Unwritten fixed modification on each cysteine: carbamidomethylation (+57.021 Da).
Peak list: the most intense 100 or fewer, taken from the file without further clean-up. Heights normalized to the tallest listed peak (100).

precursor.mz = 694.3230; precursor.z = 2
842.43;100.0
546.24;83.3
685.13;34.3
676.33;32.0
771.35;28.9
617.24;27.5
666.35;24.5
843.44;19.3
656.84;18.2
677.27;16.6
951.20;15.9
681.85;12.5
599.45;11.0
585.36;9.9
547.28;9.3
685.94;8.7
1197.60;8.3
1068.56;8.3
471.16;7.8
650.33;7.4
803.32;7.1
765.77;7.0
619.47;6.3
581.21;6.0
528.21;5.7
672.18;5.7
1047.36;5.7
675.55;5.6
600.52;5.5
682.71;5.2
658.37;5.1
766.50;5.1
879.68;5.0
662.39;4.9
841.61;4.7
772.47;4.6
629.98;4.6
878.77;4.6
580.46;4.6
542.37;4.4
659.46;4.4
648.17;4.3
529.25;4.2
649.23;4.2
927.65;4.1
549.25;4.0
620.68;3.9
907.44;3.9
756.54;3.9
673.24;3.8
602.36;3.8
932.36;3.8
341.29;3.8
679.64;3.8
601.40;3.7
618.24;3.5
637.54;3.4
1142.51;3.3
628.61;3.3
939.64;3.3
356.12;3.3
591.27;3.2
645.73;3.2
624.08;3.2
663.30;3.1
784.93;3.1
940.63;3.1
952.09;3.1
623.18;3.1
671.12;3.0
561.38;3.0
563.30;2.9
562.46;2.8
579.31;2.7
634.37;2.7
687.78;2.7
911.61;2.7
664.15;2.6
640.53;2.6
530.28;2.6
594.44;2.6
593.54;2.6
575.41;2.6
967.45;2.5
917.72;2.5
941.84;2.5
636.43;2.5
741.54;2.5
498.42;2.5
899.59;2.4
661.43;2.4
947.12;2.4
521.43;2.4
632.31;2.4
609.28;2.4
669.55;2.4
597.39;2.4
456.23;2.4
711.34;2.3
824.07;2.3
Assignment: KVIDEWAPEEDG [0.99]
Modified residues: none | Monoisotopic mass: 1386.6303 Da | Mass error: +0.8 ppm | Matched intensity: 51% | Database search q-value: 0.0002 | Observed mass: 1386.631 Da | Specificity: one end was not made by the enzyme | Stretches of unproven order: K1-I3, P8-E9
Peak assignments: 341.29 is b3; 456.23 is b4; 528.21 is y5-H2O; 546.24 is y5; 547.28 is y5+i; 585.36 is b5; 599.45 is b10^2; 617.24 is y6; 618.24 is y6+i; 656.84 is b11^2; 685.13 is precursor-H2O^2; 771.35 is b6; 772.47 is b6+i; 803.32 is y7; 842.43 is b7; 843.44 is b7+i; 932.36 is y8; 1047.36 is y9; 1068.56 is b9; 1142.51 is y10-H2O; 1197.60 is b10

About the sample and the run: Recorded for this sample: run type: standard; material: synthetic tryptic peptide pool. The measurements used Orbitrap Fusion ETD as the mass spectrometer and CID for fragmentation. Fragment tolerance: 0.5 m/z. The sample consists of synthetic peptides.